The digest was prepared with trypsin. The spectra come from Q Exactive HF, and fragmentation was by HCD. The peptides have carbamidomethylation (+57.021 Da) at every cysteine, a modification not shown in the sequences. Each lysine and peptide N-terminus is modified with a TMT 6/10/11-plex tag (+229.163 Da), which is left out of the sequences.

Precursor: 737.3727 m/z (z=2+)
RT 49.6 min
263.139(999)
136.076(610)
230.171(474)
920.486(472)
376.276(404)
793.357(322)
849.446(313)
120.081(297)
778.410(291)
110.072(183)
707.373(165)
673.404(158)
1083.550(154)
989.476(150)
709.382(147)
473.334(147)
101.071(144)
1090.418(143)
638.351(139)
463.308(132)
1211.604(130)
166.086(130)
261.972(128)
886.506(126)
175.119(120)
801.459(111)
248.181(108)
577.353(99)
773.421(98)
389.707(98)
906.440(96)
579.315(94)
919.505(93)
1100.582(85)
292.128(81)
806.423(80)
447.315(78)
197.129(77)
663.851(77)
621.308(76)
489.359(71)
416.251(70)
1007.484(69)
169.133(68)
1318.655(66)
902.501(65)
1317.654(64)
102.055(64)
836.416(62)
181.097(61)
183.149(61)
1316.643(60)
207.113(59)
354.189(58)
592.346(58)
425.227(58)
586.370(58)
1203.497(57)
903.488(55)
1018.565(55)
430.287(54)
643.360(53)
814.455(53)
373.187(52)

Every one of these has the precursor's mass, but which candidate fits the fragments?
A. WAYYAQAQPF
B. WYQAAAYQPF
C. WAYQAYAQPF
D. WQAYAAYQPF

B

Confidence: 99%
Peak labels:
m/z 166.086: y1
m/z 263.139: y2
m/z 416.251: b1
m/z 579.315: b2
m/z 707.373: b3
m/z 778.410: b4
m/z 849.446: b5
m/z 920.486: b6
m/z 1083.550: b7
m/z 1211.604: b8
m/z 373.187: y3-H2O
m/z 292.128: int(YQ)
m/z 101.071: Imm-Q
m/z 120.081: Imm-F
m/z 136.076: Imm-Y
m/z 230.171: whole tag